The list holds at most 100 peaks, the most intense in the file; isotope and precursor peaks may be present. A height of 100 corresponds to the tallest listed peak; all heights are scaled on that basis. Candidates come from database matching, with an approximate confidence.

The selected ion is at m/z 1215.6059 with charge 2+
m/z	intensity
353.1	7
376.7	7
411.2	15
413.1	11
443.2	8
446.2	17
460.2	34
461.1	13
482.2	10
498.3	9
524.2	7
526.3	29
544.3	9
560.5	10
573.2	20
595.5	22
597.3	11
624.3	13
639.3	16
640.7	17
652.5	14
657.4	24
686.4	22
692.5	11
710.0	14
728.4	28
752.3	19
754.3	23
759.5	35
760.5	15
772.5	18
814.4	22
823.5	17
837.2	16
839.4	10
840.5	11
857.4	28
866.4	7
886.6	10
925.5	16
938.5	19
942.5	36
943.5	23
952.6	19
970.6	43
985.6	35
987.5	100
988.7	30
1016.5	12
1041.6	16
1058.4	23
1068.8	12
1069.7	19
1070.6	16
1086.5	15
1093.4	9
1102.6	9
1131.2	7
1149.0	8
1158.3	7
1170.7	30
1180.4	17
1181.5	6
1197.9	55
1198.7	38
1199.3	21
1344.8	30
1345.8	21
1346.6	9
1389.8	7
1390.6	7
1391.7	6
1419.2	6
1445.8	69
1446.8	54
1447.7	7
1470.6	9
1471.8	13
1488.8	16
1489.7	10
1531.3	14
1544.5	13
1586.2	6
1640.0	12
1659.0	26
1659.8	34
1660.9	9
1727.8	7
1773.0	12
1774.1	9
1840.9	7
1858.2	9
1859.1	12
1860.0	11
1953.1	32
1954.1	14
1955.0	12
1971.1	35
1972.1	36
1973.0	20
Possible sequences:
- DTVSQQINVTC[Propionamide]EVQQLLGNNR - 90%
Monoisotopic mass: 2429.1969 Da; Share of listed intensity explained: 37%; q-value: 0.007; Order taken from the database: T2-V3, S4-I7, N8-V9, G18-R21
Annotation: y12 1445.8, y12 M+1 1446.8, y8 942.5, b17 M+1 1972.1, b9 985.6, b17 1971.1, y4 460.2, b17-18 1953.1, y11 1344.8, y10 1170.7, y14 1659.0, y8 M+1 943.5, y18^2+ 1058.4, y6 686.4, y7 814.4, y11 M+1 1345.8, b7 772.5, y9 1041.6, b13 1488.8, b10 1086.5, b17-18 M+1 1954.1, y4 M+1 461.1, b13-17 1471.8, b13 M+1 1489.7, b8 or y15^2+ 886.6, y4-17 443.2, b16-17 1840.9, b15-17 1727.8, b12 1389.8, y20^2+ 1158.3

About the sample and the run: The sample originates from Populus tremula x Populus alba. Experimental condition: strain: INRA 717-1B4; material: leaf; extract: chitin bead affinity pull-down, SDS-PAGE gel slice in-gel tryptic digest. Proteolysis: trypsin. Source instrument: LTQ Orbitrap Velos. Fragments were measured at unit resolution, so match them within 0.5 m/z.